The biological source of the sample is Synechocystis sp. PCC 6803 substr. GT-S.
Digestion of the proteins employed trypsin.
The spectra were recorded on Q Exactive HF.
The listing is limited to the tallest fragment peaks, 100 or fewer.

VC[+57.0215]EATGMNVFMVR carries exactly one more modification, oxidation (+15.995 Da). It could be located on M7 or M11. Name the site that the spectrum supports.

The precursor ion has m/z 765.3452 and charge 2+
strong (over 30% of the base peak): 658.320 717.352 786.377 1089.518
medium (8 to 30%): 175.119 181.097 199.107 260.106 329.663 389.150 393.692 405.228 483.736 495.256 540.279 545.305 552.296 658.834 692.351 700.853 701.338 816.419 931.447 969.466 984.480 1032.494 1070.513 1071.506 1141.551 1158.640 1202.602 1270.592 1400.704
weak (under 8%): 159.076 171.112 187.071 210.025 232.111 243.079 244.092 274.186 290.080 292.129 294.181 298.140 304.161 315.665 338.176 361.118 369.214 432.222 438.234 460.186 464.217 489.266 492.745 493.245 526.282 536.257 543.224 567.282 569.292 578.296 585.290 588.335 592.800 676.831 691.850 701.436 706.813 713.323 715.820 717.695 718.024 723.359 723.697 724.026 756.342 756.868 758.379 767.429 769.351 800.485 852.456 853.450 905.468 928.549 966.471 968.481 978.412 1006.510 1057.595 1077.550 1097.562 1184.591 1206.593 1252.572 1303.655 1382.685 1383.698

Fits M7, not M11: y3 at 405.228, y4 at 552.296 and b9 at 978.412. Modification site M7, peptide VC[+57.0215]EATGM[+15.9949]NVFMVR.

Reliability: 0.90
Ion assignments:
| m/z | ion |
|---|---|
| 260.11 | b2 |
| 1270.59 | y11 |
| 969.47 | y8 |
| 1141.55 | y10 |
| 1070.51 | y9 |
| 175.12 | y1 |
| 552.30 | y4 |
| 389.15 | b3 |
| 405.23 | y3 |
| 1077.55 | y10-CH4SO |
| 232.11 | a2 |
| 1206.59 | y11-CH4SO |
| 905.47 | y8-CH4SO |
| 460.19 | b4 |
| 715.82 | y12++ |
| 706.81 | y12-H2O++ |
| 1006.51 | y9-CH4SO |
| 756.34 | p-H2O++ |
| 274.19 | y2 |
| 543.22 | b5-H2O |
| 1252.57 | y11-H2O |
| 978.41 | b9 |